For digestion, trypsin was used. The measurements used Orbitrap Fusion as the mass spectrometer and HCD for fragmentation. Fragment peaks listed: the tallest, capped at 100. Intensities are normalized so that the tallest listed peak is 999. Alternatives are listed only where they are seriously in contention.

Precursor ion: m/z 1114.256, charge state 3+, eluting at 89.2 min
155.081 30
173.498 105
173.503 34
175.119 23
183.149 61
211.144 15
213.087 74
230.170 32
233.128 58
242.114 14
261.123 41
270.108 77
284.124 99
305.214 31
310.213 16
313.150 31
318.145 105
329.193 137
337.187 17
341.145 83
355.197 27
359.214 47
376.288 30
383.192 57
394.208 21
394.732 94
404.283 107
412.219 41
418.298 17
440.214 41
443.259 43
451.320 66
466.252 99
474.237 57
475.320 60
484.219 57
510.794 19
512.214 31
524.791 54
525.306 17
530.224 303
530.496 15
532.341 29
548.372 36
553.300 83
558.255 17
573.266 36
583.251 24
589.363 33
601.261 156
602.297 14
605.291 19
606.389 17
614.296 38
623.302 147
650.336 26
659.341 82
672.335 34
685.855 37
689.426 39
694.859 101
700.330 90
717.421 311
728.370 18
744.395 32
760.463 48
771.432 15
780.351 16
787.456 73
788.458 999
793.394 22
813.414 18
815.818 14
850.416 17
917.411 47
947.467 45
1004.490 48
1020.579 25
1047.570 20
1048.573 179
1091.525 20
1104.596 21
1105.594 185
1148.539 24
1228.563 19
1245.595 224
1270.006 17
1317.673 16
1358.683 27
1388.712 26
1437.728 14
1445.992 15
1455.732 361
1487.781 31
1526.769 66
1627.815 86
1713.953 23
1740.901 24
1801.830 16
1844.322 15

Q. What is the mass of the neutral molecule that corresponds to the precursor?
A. Computed: 3339.746 Da. Method: (m/z − 1.00728) × 3.

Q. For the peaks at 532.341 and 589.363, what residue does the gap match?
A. Gap of 57.022 observed, consistent with residue mass 57.021 for glycine (G).

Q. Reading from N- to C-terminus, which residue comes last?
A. The residue is arginine (R).

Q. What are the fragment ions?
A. y1 at 175.119, y3 at 329.193, y4 at 466.252, y7 at 793.394, y8 at 850.416, y9 at 947.467, y9^2 at 474.237, y10 at 1004.490, y11 at 1091.525, y12 at 1148.539, y13 at 1245.595, y13^2 at 623.302, y14 at 1358.683, y15 at 1455.732, y15^2 at 728.370, y16 at 1526.769, y17 at 1627.815, y18 at 1740.901, b1 at 404.283, b2 at 475.320, b3 at 532.341, b4 at 589.363, b5 at 717.421, b6 at 788.458, b8 at 1048.573, b9 at 1105.594, b11 at 1317.673, b12 at 1388.712, b13 at 1487.781, b15 at 1713.953, y13-NH3 at 1228.563, y13-H2O^2 at 614.296, y15-H2O at 1437.728, b6-NH3 at 771.432, a1 at 376.288, a5 at 689.426, a6 at 760.463, a8 at 1020.579, int GP at 155.081, int PI-CO at 183.149, int PI at 211.144, int PD at 213.087, int PY-CO at 233.128, int PGS at 242.114, int PY at 261.123, int GPD at 270.108, int PDA at 284.124, int PYG at 318.145, int GPDA at 341.145, int IPGS at 355.197, int PDAV at 383.192, int PYGPD at 530.224, int PYGPDA at 601.261, tag ion at 305.214

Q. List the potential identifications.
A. [+304.2071]-VAGGQAPYGPDAVLLTAPIPGSGPGPTEHPGR
Confidence: secure, 99%

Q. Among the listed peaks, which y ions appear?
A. y1, y3, y4, y7, y8, y9, y10, y11, y12, y13, y14, y15, y16, y17 and y18.